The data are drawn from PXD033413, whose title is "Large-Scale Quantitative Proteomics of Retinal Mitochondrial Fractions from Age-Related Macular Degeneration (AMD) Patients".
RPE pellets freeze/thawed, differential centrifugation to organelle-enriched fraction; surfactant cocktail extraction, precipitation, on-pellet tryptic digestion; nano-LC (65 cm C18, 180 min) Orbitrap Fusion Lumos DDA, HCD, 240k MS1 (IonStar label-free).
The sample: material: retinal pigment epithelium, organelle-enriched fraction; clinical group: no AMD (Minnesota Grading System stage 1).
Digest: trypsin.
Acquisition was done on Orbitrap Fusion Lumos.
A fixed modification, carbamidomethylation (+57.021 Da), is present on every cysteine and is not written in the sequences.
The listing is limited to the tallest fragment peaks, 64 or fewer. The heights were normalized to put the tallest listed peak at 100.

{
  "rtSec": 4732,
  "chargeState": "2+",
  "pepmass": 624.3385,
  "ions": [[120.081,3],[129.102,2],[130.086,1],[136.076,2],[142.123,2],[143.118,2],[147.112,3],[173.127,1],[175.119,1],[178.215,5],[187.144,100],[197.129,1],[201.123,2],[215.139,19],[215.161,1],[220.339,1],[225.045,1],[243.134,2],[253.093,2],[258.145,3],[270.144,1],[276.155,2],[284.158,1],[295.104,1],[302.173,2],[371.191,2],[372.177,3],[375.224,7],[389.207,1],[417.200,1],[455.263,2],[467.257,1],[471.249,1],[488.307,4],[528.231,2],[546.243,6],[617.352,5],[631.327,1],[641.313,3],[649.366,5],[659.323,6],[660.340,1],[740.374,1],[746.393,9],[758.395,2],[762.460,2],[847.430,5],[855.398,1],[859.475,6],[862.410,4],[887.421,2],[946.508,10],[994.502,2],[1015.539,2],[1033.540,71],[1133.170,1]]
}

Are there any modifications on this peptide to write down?
No, there is none to report.

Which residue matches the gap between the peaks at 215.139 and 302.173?
Difference 87.034, in line with serine (S) (residue mass 87.032).

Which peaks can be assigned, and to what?
mz,ion
147.11,y1
276.16,y2
375.22,y3
488.31,y4
617.35,y5
746.39,y6
859.48,y7
946.51,y8
1033.54,y9
215.14,b2
302.17,b3
631.33,b6
129.10,y1-H2O
130.09,y1-NH3
258.15,y2-H2O
1015.54,y9-H2O
197.13,b2-H2O
284.16,b3-H2O
371.19,b4-H2O
187.14,a2
173.13,internal-IS-CO
201.12,internal-IS
243.13,internal-LE
372.18,internal-LEE
417.20,internal-SSLE

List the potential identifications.
TISSLEEIVEK (high)